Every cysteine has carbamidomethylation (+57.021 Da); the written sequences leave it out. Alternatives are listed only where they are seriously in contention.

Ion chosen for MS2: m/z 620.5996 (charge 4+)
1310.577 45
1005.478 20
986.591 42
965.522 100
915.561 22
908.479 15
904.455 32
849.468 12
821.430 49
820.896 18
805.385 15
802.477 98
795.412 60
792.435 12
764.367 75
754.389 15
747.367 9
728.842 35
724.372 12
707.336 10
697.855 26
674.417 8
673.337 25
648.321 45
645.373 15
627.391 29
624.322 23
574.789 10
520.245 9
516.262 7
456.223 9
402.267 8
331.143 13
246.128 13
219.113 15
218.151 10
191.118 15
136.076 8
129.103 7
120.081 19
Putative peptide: FPFVPGHEVVGEVVAIGASVKNVK
Conf.: 90%
Other contenders: none close
Formula: C116H183N29O31 | Matched intensity: 28% | Bonds covered: 7 of 23 | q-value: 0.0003 | Order taken from the database: F1-E8, V9-E12, G17-A18, S19-K24
Annotated peaks:
| m/z | ion |
|---|---|
| 802.48 | y8 |
| 648.32 | b12++ |
| 986.59 | y10 |
| 697.86 | b13++ |
| 915.56 | y9 |
| 120.08 | immonium F |
| 574.79 | b11-H2O++ |
| 456.22 | b8++ |
| 674.42 | y6 |
| 129.10 | y1-H2O |

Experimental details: The sample under study is from Polytomella sp. SAG 198.80. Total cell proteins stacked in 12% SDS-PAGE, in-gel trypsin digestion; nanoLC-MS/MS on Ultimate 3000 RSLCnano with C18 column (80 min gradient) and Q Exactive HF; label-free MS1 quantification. The sample: strain: SAG 198.80; material: cells; medium: HBP medium with butyrate (1 gC/L); time: exponential growth phase. Protease used: trypsin. Source instrument: Q Exactive HF.